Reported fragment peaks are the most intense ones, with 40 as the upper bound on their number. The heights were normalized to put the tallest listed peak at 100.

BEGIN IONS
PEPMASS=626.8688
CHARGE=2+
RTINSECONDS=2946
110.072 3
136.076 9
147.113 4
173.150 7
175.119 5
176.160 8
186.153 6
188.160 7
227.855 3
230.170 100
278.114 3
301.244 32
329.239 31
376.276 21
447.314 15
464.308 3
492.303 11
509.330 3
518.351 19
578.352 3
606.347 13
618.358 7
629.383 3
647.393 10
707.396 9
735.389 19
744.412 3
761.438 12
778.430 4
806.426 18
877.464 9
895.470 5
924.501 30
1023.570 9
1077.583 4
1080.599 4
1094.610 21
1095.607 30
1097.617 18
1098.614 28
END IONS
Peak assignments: {"136.076": "immonium Y", "230.170": "cleaved tag", "278.114": "YN internal", "301.244": "a1", "329.239": "b1", "376.276": "y1", "447.314": "y2", "464.308": "a2", "492.303": "b2", "518.351": "y3", "578.352": "a3", "606.347": "b3", "618.358": "p-NH3²⁺", "629.383": "y4-H2O", "647.393": "y4", "707.396": "a4", "735.389": "b4", "744.412": "y5-NH3", "761.438": "y5", "778.430": "a5", "806.426": "b5", "877.464": "b6", "924.501": "y6"}
Peptide: (tmt)-VYNEAAK(tmt)
Conf.: 0.99
PTMs: a TMT 6/10/11-plex tag on the N-terminus and a TMT 6/10/11-plex tag on K7; Molecular formula: C51[13C]8H95N11[15N]2O16; Monoisotopic mass: 1251.7229 Da; Precursor mass error: +0.1 ppm; Intensity explained: 70%; Bond coverage: 6 of 6; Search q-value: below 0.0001

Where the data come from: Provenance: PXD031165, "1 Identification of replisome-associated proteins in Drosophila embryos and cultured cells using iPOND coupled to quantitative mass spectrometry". The sample was taken from Drosophila melanogaster. Conditions of this sample: extract: iPOND streptavidin pull-down of EdU-labelled nascent chromatin; multiplexed conditions: EdU pulse and thymidine chase replicates. Proteolysis was carried out with trypsin. Ion dissociation was performed by HCD.